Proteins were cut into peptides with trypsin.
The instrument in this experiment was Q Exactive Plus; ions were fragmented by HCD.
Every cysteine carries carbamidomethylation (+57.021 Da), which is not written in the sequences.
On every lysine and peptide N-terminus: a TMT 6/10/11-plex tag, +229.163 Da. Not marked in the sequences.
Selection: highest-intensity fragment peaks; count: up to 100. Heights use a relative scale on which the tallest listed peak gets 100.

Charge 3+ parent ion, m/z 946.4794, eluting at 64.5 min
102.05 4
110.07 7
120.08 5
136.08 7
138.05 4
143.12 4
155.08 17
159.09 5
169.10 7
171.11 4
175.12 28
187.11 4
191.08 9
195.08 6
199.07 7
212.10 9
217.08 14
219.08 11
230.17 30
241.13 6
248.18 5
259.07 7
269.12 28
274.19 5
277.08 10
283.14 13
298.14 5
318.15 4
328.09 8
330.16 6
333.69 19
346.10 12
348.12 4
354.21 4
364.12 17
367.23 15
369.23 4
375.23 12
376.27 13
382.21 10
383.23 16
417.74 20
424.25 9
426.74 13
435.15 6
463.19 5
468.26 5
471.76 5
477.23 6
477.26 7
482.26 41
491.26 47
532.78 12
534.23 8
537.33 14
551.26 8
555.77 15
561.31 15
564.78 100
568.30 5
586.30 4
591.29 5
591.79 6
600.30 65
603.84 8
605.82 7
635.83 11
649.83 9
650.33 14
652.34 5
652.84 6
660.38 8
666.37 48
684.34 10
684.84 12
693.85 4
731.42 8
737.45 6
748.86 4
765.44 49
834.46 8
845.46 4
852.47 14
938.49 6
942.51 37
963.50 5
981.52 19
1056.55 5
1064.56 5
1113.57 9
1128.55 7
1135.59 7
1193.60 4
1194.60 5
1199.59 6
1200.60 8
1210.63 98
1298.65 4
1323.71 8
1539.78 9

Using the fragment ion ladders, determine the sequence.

At charge 3+, a precursor m/z of 946.4794 gives a neutral mass of 2836.416 Da.

The y ions, taken from the C-terminus, build up from water plus a proton (19.018):
y1 175.12: +156.10 = R
y2 274.19: +99.07 = V
y3 375.23: +101.04 = T
y4 561.31: +186.08 = W
y5 660.38: +99.07 = V
y6 731.42: +71.04 = A
y7 845.46: +114.04 = N
y8 942.51: +97.05 = P
y9 1056.55: +114.04 = N
y10 1113.57: +57.02 = G
y11 1210.63: +97.06 = P
y12 1323.71: +113.08 = L/I
y14 1539.78: +216.07 = tentatively D + T, or E + S, order unknown
Gap from the last y ion to MH+: 1297.64 = a gap of unknown composition

b ladder, starting at 1.007 for a proton, read from the N-terminus:
b1 367.23: +366.22 = H with the terminal +229.16
b2 424.25: +57.02 = G
b3 537.33: +113.08 = L/I
b4 666.37: +129.04 = E
b5 765.44: +99.07 = V
b6 852.47: +87.03 = S
b7 981.52: +129.05 = E
b8 1128.55: +147.03 = M(+15.99)
b9 1199.59: +71.04 = A
b10 1298.65: +99.06 = V

That gives HGLEVSEM[+15.9949]AV<gap 216.07>LPGNPNAVWTVR; these steps do not settle the rest. Leu and Ile weigh the same, so both are written L.

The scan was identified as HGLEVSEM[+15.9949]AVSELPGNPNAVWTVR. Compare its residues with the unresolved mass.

216.07 = SE (calculated 216.075)
Total: 2836.438 Da calculated, 2836.416 Da from the precursor.

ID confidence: confident
Peak annotations:
102.05	immonium E
110.07	immonium H
143.12	int GL-CO
155.08	int PG
159.09	immonium W
169.10	int VS-H2O
171.11	int GL
175.12	y1
187.11	int VS
191.08	int M[+15.9949]A-CO
199.07	int SE-H2O
212.10	int NP
217.08	int SE
219.08	int M[+15.9949]A
230.17	tag ion
259.07	int EM[+15.9949]-H2O
269.12	int PGN
274.19	y2
277.08	int EM[+15.9949]
283.14	int PNA
318.15	int M[+15.9949]AV
330.16	int SEL
333.69	b4^2
346.10	int SEM[+15.9949]-H2O
348.12	int EM[+15.9949]A
364.12	int SEM[+15.9949]
367.23	b1
375.23	y3
382.21	int LPGN
383.23	b5^2
417.74	b6-H2O^2
424.25	b2
426.74	b6^2
435.15	int SEM[+15.9949]A
463.19	int VSEM[+15.9949]
471.76	y8^2
482.26	b7-H2O^2
491.26	b7^2
537.33	b3
551.26	int PGNPNA
555.77	b8-H2O^2
561.31	y4
564.78	b8^2
591.29	b9-H2O^2
591.79	b9-H2O^2 isotope
600.30	b9^2
605.82	y11^2
649.83	b10^2
650.33	b10^2 isotope
660.38	y5
666.37	b4
684.34	b11-H2O^2
684.84	b11-H2O^2 isotope
731.42	y6
737.45	a5
748.86	b12-H2O^2
765.44	b5
834.46	b6-H2O
845.46	y7
852.47	b6
942.51	y8
963.50	b7-H2O
981.52	b7
1056.55	y9
1064.56	b8-CH4SO
1113.57	y10
1128.55	b8
1135.59	b9-CH4SO
1193.60	y11-NH3
1194.60	y11-NH3 isotope
1199.59	b9
1200.60	b9 isotope
1210.63	y11
1298.65	b10
1323.71	y12
1539.78	y14